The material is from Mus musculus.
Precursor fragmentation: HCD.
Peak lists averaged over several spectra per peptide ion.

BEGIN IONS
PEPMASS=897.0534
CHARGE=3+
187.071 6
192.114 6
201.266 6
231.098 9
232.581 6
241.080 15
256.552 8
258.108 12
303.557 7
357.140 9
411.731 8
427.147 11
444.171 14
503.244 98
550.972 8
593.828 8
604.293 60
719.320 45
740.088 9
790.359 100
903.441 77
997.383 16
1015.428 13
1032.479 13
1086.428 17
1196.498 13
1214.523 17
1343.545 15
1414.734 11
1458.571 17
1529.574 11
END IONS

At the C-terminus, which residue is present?
Lysine, symbol K.

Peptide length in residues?
25 residues long.

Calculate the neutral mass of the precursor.
2688.138 Da, the result of (m/z minus 1.00728) times 3.

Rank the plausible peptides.
1. EEGGENRDQAQEDAQEIADTPSGDK: 0.99

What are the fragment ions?
  503.244 y5
  604.293 y6
  719.320 y7
  790.359 y8
  903.441 y9
  1032.479 y10
  444.171 b8 2+
  1086.428 b10
  1214.523 b11
  1343.545 b12
  1458.571 b13
  241.080 b2-H2O
  997.383 b9-H2O
  1196.498 b11-H2O
  231.098 a2
  187.071 int(EG)
  258.108 int(QE)
  357.140 int(PSGD)

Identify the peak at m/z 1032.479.
The m/z 1032.479 peak is y10, meaning the last 10 residues (EIADTPSGDK), charge 1+.

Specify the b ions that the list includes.
b8, b10, b11, b12 and b13.